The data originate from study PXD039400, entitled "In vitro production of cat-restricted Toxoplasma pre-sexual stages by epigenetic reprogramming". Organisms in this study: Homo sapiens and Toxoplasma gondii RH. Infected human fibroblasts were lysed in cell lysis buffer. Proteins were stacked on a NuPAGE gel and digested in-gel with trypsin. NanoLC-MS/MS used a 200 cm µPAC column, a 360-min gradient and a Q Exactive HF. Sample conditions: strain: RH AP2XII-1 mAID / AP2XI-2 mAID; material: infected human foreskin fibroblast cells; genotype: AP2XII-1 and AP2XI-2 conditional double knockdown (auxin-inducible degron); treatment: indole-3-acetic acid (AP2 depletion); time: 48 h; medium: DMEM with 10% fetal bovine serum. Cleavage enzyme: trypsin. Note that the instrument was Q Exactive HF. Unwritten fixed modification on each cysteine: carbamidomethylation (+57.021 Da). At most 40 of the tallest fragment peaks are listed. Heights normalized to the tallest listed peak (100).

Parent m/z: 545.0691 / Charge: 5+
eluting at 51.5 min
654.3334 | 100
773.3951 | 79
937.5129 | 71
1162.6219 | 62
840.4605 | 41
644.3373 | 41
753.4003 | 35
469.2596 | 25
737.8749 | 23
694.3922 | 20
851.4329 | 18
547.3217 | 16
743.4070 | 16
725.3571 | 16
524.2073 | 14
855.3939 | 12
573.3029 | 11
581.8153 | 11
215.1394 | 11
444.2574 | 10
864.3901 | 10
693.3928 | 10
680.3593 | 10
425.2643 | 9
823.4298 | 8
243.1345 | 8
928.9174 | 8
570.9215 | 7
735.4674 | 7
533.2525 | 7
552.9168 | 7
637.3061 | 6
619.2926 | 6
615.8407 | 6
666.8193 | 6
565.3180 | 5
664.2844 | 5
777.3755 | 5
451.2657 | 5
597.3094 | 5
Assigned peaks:
mz,ion
425.2643,y3
524.2073,b5
552.9168,b17^3+
597.3094,y5
619.2926,b19^3+
637.3061,y6-NH3
654.3334,y6
753.4003,y7
855.3939,b18-H2O^2+
864.3901,b9
Rank 1: AHDAEPAATHSTSHGVSAQIVGGDIHR
Estimated probability: 90%
Elemental formula: C113H177N39O40 | Theoretical neutral mass: 2720.3015 Da | Precursor mass error: +2.8 ppm | Cleavages seen: 8 of 26 | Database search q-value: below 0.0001 | Neutral mass: 2720.309 Da | Residues the ladder does not order: A1-E5, P6-T9, H10-S17, A18-Q19, G23-D24, I25-R27